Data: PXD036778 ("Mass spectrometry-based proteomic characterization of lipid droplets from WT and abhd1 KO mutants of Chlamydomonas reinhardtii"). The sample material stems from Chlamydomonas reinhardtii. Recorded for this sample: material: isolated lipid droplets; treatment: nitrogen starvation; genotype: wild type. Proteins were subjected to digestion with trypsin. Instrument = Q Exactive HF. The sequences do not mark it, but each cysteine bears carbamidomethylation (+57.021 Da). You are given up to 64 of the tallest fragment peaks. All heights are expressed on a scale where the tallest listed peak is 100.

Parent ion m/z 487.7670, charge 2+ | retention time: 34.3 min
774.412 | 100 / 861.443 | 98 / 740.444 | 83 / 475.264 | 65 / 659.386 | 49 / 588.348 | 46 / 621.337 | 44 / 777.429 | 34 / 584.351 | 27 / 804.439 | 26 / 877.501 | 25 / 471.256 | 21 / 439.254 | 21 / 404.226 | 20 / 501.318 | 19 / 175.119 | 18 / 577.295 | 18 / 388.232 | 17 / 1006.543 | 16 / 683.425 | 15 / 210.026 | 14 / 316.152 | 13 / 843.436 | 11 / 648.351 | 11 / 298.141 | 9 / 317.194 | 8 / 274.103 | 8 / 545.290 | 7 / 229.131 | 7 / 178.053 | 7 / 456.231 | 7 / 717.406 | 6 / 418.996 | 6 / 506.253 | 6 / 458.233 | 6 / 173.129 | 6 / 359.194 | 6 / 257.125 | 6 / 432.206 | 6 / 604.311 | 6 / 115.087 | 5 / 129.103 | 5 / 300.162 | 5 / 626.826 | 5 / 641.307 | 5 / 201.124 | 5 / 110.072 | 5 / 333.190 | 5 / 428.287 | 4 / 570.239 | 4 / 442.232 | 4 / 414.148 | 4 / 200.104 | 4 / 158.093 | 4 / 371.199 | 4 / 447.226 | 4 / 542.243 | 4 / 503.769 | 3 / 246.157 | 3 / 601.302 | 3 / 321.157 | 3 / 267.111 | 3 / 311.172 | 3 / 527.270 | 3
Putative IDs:
* LSDALAASAR 0.99
Mods: none
Chemical formula: C40H71N13O15
Error: +0.2 ppm
Share of listed intensity explained: 47%
Source protein: Uncharacterized protein (CHLRE_03g174300v5, A8IE74)
Taxon: Chlamydomonas reinhardtii
Order not shown by the fragments: none
Matched peaks:
158.09  y1-NH3
173.13  a2
175.12  y1
201.12  b2
229.13  y2-NH3
246.16  y2
274.10  internal SDA
298.14  b3-H2O
316.15  b3
333.19  y3
404.23  y4
458.23  y5-NH3
475.26  y5
588.35  y6
659.39  y7
774.41  y8
843.44  y9-H2O
861.44  y9
Likely co-fragmented peptide: AAVM[Oxidation]EHGVM[Oxidation]LAAAR, charge 3, m/z 486.91; its peaks: y3 317.19, y4 388.23, y5 501.32, y6 648.35, y8 804.44